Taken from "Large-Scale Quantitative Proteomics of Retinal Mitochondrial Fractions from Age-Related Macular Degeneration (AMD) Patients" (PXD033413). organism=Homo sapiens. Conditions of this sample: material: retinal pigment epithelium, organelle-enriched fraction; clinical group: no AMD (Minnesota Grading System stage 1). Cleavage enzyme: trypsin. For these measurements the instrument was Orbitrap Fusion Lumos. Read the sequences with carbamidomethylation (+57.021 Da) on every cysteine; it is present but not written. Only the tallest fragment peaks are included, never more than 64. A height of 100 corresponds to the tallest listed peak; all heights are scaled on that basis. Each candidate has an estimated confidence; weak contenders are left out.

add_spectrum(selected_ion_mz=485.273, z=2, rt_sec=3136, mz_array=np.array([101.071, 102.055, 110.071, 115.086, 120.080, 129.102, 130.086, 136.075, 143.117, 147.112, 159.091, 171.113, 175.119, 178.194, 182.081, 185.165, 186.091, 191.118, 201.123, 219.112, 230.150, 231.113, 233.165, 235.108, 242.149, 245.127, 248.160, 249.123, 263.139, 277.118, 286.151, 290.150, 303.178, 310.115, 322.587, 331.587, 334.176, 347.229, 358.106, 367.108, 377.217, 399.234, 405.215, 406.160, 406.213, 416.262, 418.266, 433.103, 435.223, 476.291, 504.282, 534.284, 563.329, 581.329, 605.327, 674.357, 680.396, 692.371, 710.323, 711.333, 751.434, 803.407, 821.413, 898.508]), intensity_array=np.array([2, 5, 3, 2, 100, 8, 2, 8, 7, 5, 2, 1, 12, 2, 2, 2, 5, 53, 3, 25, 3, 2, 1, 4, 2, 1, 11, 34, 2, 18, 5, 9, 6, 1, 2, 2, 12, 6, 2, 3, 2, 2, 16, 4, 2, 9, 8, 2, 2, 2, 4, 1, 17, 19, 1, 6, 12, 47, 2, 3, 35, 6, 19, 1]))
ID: AFAVYAVTK (prob. 99%)
PTMs: none
Chemical formula: C47H72N10O12
Matched intensity: 59%
Bonds covered: 8 of 8
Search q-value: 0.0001
Species: Homo sapiens
Peak identities: 147.112 (y1 +K), 248.160 (y2 +T), 347.229 (y3 +V), 418.266 (y4 +A), 581.329 (y5 +Y), 680.396 (y6 +V), 751.434 (y7 +A), 898.508 (y8 +F), 219.112 (b2 +AF), 290.150 (b3 +A), 129.102 (y1-H2O), 130.086 (y1-NH3), 230.150 (y2-H2O), 201.123 (y4-NH3^2), 191.118 (a2), 143.117 (int AV-CO), 171.113 (int AV), 235.108 (int YA), 263.139 (int VY), 334.176 (int AVY), 405.215 (int AVYA), 435.223 (int YAVT), 120.080 (Imm-F), 136.075 (Imm-Y)
Further peaks fit a co-eluting peptide: FEEFLQR (2+, m/z 484.74): 175.119 (y1), 277.118 (b2), 303.178 (y2), 406.160 (b3), 416.262 (y3), 563.329 (y4), 692.371 (y5), 821.413 (y6)